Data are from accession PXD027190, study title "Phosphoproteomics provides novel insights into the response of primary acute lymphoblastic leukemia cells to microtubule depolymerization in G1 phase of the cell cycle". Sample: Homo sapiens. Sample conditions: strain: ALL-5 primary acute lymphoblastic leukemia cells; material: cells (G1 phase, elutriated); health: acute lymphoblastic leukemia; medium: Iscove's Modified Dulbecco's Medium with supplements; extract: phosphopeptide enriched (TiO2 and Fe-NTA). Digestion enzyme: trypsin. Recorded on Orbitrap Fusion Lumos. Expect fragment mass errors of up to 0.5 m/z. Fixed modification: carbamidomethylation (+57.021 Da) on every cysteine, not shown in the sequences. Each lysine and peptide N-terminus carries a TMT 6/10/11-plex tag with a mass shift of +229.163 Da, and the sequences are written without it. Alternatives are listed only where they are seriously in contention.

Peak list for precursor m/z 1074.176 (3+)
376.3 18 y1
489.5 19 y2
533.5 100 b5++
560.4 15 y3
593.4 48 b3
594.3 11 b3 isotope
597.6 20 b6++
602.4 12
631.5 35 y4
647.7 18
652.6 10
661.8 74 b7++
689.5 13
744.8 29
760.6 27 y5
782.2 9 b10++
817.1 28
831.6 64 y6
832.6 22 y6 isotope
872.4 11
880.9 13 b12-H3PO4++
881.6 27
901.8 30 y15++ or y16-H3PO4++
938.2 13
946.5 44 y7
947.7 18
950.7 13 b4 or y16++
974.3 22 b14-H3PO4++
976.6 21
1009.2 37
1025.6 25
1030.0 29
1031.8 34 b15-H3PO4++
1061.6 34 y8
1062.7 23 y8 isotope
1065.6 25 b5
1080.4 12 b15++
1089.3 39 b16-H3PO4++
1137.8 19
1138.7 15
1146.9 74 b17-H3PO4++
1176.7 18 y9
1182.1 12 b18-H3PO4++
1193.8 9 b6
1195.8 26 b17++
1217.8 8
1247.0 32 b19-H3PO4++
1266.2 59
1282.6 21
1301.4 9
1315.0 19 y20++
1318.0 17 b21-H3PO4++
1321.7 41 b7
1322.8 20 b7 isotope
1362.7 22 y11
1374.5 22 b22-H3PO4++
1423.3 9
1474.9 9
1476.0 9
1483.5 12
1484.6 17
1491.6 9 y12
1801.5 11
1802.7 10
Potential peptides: {"FTDKDQQPSGS(+79.97)EGEDDDAEAALK": 0.60, "FTDKDQQPS(+79.97)GSEGEDDDAEAALK": 0.40}
The fragments leave the site open.
Species: Homo sapiens
Neutral mass: 3219.506 Da